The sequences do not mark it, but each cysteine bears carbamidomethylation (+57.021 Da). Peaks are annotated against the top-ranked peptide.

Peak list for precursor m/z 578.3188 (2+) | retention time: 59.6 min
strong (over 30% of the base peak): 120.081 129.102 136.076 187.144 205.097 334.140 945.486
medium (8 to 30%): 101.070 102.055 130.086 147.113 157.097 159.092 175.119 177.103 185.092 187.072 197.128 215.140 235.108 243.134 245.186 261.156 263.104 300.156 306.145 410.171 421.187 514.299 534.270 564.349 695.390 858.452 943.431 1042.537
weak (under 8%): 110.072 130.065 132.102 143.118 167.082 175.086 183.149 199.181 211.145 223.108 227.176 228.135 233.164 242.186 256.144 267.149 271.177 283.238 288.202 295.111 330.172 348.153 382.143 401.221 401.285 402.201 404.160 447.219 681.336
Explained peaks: 175.12 -> y1 +R | 288.20 -> y2 +I | 401.29 -> y3 +I | 564.35 -> y4 +Y | 695.39 -> y5 +M | 858.45 -> y6 +Y | 945.49 -> y7 +S | 1042.54 -> y8 +P | 211.15 -> b2 +LP | 271.18 -> y2-NH3 | 183.15 -> a2 | 348.15 -> internal-PSY | 382.14 -> internal-SYM | 136.08 -> Y immonium
Candidate: LPSYMYIIR (99%)
Theoretical neutral mass: 1154.6158 Da | Explained intensity: 22% | Protein: Redox-sensing transcriptional repressor Rex (rex, A0AAE6ISE7)
Likely also present: TIDFFLCNK/2 at m/z 579.29, with 147.11 -> y1 | 215.14 -> b2 | 261.16 -> y2 | 421.19 -> y3 | 534.27 -> y4 | 681.34 -> y5 | 943.43 -> y7

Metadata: The sample: material: cell pellet. Cleaved with trypsin. Which instrument? Q Exactive.